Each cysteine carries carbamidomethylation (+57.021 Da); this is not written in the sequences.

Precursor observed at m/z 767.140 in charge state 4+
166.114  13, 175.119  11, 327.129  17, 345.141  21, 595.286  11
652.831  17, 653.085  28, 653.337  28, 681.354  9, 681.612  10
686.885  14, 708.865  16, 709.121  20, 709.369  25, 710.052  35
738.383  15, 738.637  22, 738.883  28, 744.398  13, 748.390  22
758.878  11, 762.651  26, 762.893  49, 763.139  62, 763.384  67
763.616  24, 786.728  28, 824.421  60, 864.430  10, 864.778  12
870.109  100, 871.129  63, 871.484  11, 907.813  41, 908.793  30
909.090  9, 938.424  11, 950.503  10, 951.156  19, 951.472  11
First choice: DTQLHLDDALRGQDDLKEQLAMVERR
ID confidence: 90%
Modifications: none | Intensity explained: 66% | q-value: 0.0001 | Protein's organism: Mus musculus | Residues the ladder does not order: A9-D14, L16-E24
Peaks accounted for: y2++ (166.114), y1+ (175.119), b3-H2O+ (327.129), b3+ (345.141), b5+ (595.286), y11++ (686.885), y18+++ (710.052), y25++++ (738.383), y25++++ iso1 (738.637), y25++++ iso2 (738.883), y12++ (744.398), y19+++ (748.390), prec-H2O++++ (762.651), prec-NH3++++ (762.893), prec-NH3++++ iso1 (763.139), prec-NH3++++ iso2 (763.384), y20+++ (786.728), y21+++ (824.421), y22+++ (870.109), y23+++ (907.813), b8+ (938.424), y24+++ (950.503)

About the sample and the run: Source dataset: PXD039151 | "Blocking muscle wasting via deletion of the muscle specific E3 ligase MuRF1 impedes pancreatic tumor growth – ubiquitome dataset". The specimen is from Mus musculus. Conditions of this sample: material: tibialis anterior muscle (pooled); extract: diGly (K-ε-GG) ubiquitin remnant peptide enrichment. For digestion, trypsin was used. Acquisition: HCD on Orbitrap Fusion Lumos.